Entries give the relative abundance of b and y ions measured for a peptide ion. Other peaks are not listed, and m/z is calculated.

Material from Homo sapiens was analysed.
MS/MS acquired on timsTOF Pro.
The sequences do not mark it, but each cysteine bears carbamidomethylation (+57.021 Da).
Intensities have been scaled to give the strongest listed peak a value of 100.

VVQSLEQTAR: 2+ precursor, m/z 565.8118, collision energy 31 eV
246.156	41.19 y2
327.203	85.99 b3
347.204	53.86 y3
475.262	31.23 y4
527.319	44.34 b5
604.305	38.92 y5
717.389	48.88 y6
804.421	73.78 y7
932.480	100.00 y8
1031.548	59.28 y9

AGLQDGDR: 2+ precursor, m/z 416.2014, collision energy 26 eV
347.167	50.00 y3
462.194	30.57 y4
590.253	100.00 y5
703.337	27.69 y6
760.358	30.18 y7

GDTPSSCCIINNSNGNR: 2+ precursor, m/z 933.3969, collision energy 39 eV
289.162	48.34 y2
460.226	25.83 y4
547.258	100.00 y5
661.301	59.62 y6
705.251	66.89 b7
775.344	55.62 y7
865.281	49.66 b8
888.428	62.89 y8
978.366	47.68 b9
1001.512	48.34 y9
1091.450	38.40 b10
1495.638	39.06 y13

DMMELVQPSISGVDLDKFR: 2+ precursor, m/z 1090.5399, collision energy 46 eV
378.115	72.95 b3
507.158	73.88 b4
620.242	100.00 b5
678.393	78.37 y5
719.310	100.00 b6
847.369	84.67 b7
949.510	83.79 y8
1036.542	81.10 y9
1333.711	75.68 y12
1461.770	50.44 y13

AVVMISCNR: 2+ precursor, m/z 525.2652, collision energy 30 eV
270.181	39.50 b3
289.162	34.28 y2
401.222	38.45 b4
449.193	53.52 y3
536.225	100.00 y4
649.309	66.46 y5
780.349	94.38 y6
879.418	9.79 y7
978.486	41.97 y8

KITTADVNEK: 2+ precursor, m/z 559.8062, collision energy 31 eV
242.186	37.67 b2
343.234	60.40 b3
489.267	36.35 y4
604.294	45.46 y5
630.346	41.55 b6
675.331	100.00 y6
776.378	37.67 y7
843.457	58.45 b8
877.426	41.55 y8
990.510	47.41 y9

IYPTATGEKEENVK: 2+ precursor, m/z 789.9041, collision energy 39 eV
277.155	100.00 b2
546.292	26.05 b5
618.309	54.15 y5
746.404	51.03 y6
875.447	43.75 y7
932.468	71.88 y8
1033.516	32.30 y9
1205.601	50.00 y11
1302.654	67.72 y12

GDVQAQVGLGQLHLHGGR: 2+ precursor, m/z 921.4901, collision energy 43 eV
400.183	60.50 b4
426.221	11.98 y4
698.347	62.26 b7
755.368	44.92 b8
868.452	55.71 b9
925.474	33.54 b10
974.528	100.00 y9
1087.612	47.90 y10
1144.633	26.95 y11
1166.616	53.27 b12
1243.702	56.88 y12
1416.759	59.86 b14

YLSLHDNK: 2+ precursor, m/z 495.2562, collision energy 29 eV
261.156	35.79 y2
364.187	20.07 b3
376.183	21.07 y3
513.242	24.41 y4
626.326	25.42 y5
713.358	100.00 y6
729.357	28.42 b6
826.442	13.71 y7

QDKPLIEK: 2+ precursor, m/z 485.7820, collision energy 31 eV
244.093	57.32 b2
276.155	100.00 y2
389.239	56.05 y3
582.325	45.21 b5
599.376	93.65 y5
695.409	71.34 b6
727.471	79.00 y6
824.451	57.32 b7

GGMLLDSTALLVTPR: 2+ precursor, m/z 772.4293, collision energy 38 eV
585.372	44.95 y5
674.318	60.55 b7
769.493	64.21 y7
846.403	48.63 b9
1072.571	100.00 b11
1072.600	33.94 y10
1185.684	42.21 y11
1272.687	74.32 b13

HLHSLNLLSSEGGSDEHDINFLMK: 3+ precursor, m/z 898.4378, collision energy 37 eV
251.150	98.24 b2
391.237	79.98 y3
509.263	94.78 y8^2
573.784	96.53 y9^2
588.325	46.95 b5
644.836	65.23 b12^2
674.814	75.63 y11^2
702.368	53.91 b6
815.452	73.93 b7
838.897	74.80 b16^2
880.460	92.19 y7
883.388	33.91 y16^2
964.940	60.01 b18^2
996.473	62.60 y18^2
1015.568	61.72 b9
1021.482	49.56 b19^2
1078.504	100.00 b20^2
1152.038	57.37 b21^2
1153.552	68.70 y21^2
1222.082	76.51 y22^2
1405.642	28.69 y12

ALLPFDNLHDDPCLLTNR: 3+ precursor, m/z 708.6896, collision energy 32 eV
298.213	60.25 b3
395.265	57.13 b4
616.378	39.14 y5
734.354	88.18 y12^2
776.408	54.64 y6
791.868	63.96 y13^2
865.402	100.00 y14^2
873.461	55.27 y7
913.928	49.07 y15^2
970.470	52.78 y16^2
988.488	31.67 y8
1021.547	17.40 b9
1103.515	48.44 y9
1240.574	80.13 y10